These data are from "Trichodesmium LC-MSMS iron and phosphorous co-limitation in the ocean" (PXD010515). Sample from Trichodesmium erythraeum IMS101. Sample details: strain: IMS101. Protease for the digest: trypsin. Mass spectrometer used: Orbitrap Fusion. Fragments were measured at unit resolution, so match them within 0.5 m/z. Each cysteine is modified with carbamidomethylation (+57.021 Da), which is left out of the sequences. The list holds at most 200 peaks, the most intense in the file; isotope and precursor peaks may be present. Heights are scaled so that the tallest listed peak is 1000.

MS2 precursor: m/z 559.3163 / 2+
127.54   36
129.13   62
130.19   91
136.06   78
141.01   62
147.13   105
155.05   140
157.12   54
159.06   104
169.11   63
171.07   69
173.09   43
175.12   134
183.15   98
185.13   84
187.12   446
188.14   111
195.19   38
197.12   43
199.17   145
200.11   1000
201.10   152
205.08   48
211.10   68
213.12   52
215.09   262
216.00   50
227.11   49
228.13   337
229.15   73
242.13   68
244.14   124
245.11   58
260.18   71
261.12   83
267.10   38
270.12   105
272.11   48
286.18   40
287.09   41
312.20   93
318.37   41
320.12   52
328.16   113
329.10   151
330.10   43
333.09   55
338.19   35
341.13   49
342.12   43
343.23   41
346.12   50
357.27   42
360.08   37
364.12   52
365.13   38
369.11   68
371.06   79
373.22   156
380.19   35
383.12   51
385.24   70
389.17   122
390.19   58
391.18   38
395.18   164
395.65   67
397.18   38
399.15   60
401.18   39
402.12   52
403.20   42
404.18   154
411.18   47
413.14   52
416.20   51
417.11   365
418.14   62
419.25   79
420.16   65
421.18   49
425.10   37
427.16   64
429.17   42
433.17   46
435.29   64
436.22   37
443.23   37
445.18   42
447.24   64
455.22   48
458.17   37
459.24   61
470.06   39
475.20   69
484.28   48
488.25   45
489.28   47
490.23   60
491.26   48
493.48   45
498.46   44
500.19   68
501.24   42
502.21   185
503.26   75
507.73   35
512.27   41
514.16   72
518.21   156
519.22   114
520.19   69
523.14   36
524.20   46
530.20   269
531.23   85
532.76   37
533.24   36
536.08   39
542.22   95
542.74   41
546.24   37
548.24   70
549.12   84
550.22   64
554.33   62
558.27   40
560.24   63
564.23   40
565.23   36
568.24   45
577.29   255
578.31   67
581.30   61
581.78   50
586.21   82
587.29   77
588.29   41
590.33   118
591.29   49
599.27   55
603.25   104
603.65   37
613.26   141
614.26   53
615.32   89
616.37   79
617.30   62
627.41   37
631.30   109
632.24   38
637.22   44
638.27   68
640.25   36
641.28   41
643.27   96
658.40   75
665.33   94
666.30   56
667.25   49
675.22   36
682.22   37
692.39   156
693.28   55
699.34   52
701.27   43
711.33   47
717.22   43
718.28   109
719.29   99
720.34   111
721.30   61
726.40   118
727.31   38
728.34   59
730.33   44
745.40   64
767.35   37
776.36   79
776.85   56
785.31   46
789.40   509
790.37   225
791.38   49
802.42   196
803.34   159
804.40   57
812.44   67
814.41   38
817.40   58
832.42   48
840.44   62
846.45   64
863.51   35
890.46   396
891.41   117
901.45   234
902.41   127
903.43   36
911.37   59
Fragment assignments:
147.13: y1
260.18: y2
373.22: y3
577.29: y5
692.39: y6
789.40: y7
395.18: y7(2+)
890.46: y8
228.13: b2
329.10: b3
745.40: b7
211.10: b2-17
312.20: b3-17
524.20: b5-17
200.11: a2
502.21: y9(2+) or y4-18
578.31: y5+i
693.28: y6+i
790.37: y7+i
891.41: y8+i
Hits:
1. NITPDGFIIK - 99%
PTMs: none; Elemental formula: C52H84N12O15; Theoretical neutral mass: 1116.6179 Da; Intensity explained: 25%; Bond coverage: 7 of 9; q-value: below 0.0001; Protein: Flavin-dependent dehydrogenase (Tery_1762, Q114Q2); Organism: Trichodesmium erythraeum